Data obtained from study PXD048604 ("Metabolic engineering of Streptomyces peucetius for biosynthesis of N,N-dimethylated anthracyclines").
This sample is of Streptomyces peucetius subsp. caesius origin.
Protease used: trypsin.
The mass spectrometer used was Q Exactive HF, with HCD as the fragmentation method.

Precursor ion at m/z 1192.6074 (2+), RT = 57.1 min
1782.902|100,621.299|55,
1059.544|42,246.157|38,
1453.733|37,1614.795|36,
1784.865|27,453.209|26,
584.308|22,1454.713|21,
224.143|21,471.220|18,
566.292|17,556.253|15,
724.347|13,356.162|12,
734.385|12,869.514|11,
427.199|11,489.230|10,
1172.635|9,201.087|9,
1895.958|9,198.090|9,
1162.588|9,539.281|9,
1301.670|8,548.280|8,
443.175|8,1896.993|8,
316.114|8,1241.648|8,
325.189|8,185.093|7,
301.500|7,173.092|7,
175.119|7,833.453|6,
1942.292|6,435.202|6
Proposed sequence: GSATTALPAPSEELPEVIPYDAR, 0.99
Mods: none
Chemical formula: C105H166N26O37
Mass error: +4.0 ppm
Precursor neutral mass: 2383.200 Da
Residues the ladder does not order: G1-A6, P8-A9, P10-E12, P15-E16, P19-D21
Peak assignments: 175.119 is y1, 246.157 is y2, 621.299 is y5, 734.385 is y6, 833.453 is y7, 1059.544 is y9, 1172.635 is y10, 1301.670 is y11, 1614.795 is y14, 1782.902 is y16, 1895.958 is y17, 489.230 is b6, 198.090 is b3-H2O, 471.220 is b6-H2O, 584.308 is b7-H2O, 173.092 is AT internal, 185.093 is PS internal, 443.175 is PSEE internal